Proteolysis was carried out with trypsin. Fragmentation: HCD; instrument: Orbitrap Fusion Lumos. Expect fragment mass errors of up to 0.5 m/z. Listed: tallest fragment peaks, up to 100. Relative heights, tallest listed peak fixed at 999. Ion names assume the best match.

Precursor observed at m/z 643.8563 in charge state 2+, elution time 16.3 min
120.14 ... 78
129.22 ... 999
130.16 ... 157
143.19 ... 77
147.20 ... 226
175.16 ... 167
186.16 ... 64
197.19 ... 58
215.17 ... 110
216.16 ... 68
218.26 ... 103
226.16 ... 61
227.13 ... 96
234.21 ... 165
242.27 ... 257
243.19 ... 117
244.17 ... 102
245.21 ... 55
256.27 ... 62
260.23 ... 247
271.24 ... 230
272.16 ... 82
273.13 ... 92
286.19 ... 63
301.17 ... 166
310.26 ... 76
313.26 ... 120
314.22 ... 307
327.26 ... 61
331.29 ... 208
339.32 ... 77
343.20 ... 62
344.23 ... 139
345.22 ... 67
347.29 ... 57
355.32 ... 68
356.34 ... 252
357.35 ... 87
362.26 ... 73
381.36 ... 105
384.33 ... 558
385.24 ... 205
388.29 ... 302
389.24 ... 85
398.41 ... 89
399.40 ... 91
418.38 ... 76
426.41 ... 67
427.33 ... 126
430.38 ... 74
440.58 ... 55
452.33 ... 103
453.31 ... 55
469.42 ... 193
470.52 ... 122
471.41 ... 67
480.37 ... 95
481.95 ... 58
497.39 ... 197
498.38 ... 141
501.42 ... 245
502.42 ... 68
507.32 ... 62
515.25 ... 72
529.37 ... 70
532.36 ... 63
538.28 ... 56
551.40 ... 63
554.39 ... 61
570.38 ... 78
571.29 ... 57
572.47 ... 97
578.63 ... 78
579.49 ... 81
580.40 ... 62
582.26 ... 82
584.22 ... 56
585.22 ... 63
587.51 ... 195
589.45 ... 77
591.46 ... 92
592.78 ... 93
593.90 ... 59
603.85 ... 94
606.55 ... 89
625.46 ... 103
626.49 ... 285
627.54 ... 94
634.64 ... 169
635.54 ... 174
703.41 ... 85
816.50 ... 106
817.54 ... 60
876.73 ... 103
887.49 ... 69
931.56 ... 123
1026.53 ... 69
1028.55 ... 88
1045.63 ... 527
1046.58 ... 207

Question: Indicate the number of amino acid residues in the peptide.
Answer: The peptide has 11 residues.

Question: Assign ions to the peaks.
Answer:
129.22: y1-H2O
147.20: y1
234.21: y2
242.27: b2
339.32: b3-NH3
344.23: y3-H2O
356.34: b3
357.35: b3 M+1
362.26: y3
587.51: y10²⁺
589.45: y5
703.41: y6
816.50: y7
817.54: y7 M+1
931.56: y8
1028.55: y9-NH3
1045.63: y9
1046.58: y9 M+1

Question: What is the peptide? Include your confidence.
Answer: {"LKNDLNNLQSK": "99%"}